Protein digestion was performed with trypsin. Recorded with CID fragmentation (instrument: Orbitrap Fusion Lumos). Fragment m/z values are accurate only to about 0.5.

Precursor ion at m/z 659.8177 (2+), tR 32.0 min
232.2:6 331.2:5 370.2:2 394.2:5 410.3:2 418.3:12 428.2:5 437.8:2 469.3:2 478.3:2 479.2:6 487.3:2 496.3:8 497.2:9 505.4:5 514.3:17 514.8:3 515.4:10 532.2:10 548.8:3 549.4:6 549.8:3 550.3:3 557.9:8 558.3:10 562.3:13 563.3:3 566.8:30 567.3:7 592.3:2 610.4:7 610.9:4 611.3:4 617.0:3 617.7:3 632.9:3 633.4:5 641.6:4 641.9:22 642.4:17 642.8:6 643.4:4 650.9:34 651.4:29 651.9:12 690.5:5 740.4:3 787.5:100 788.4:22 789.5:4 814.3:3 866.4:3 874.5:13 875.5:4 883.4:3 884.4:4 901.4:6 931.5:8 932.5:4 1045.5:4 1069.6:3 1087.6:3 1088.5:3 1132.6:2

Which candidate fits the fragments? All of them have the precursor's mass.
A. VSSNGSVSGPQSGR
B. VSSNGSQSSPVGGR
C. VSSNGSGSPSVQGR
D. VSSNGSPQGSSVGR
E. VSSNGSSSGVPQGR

Option D, VSSNGSPQGSSVGR. The number of matched b and y ions is 12 for A, 12 for B, 13 for C, 19 for D and 12 for E.

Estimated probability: 0.99
Annotation: 232.2 y2 | 331.2 y3 | 418.3 y4 | 505.4 y5 | 562.3 y6 | 690.5 y7 | 787.5 y8 | 874.5 y9 | 437.8 y9²⁺ | 931.5 y10 | 1045.5 y11 | 1132.6 y12 | 566.8 y12²⁺ | 610.4 y13²⁺ | 532.2 b6 | 901.4 b10 | 1087.6 b12 | 487.3 y5-H2O | 370.2 b4-H2O | 428.2 b5-NH3 | 514.3 b6-H2O | 740.4 b8-NH3 | 883.4 b10-H2O | 884.4 b10-NH3 | 1069.6 b12-H2O | 650.9 p-H2O²⁺ | 563.3 y6 isotope | 788.4 y8 isotope | 875.5 y9 isotope | 932.5 y10 isotope | 1088.5 b12 isotope